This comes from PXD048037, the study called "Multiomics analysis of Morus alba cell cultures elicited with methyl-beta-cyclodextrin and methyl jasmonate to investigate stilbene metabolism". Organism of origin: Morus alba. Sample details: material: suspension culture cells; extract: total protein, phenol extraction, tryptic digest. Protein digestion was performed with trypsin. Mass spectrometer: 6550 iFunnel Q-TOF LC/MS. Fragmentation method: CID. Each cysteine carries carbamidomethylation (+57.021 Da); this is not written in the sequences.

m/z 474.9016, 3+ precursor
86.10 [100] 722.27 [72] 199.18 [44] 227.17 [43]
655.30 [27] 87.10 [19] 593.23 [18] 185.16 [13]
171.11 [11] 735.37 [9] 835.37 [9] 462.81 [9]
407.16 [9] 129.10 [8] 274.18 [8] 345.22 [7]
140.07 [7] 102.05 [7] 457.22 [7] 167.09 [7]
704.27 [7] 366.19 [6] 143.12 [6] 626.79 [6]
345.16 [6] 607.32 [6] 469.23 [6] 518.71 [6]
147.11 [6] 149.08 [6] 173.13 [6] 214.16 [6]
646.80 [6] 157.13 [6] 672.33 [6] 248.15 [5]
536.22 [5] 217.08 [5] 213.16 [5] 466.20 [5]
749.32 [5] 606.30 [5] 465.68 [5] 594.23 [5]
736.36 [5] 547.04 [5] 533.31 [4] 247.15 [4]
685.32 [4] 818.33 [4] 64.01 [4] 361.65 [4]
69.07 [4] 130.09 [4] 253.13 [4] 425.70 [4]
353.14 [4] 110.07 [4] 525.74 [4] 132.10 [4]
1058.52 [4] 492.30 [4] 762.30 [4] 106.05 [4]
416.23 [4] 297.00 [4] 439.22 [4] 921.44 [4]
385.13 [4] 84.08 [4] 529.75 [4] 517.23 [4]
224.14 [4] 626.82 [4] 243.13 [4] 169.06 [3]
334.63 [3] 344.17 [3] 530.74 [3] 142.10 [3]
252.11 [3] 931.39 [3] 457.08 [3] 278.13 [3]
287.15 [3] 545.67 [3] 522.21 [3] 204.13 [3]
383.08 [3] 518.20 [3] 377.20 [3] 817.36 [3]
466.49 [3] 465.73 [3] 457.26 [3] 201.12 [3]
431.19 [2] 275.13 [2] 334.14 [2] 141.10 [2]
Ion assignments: 274.18 y2 +VR, 345.22 y3 +A, 492.30 y4 +F, 607.32 y5 +D, 736.36 y6 +E, 425.70 y7++ +N, 921.44 y8 +A, 1058.52 y9 +H, 529.75 y9++, 626.79 y11++ +GH, 655.30 y12++ +G, 171.11 b2 +IG, 287.15 b6++, 344.17 b7++ +N, 931.39 b9 +ED, 466.20 b9++, 646.80 y12-NH3++, 530.74 b10-H2O++, 143.12 a2, 469.23 parent-NH3+++, 334.14 internal-DFA, 86.10 immonium L/I, 102.05 immonium E, 87.10 immonium L/I iso1
Suggested sequence: IGGHHANEDFAVR (near certain, 99%)
Chemical formula: C61H91N21O19; Calculated mass: 1421.6800 Da; Precursor error: +2.1 ppm; Intensity explained: 33%; Backbone bonds with an ion: 10 of 12; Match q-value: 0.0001; Protein: 18 kDa Sin3-associated polypeptide (L484_020767, W9S5P2); Protein positions: 40-52; Residues whose order the peaks leave open: G3-H4, V12-R13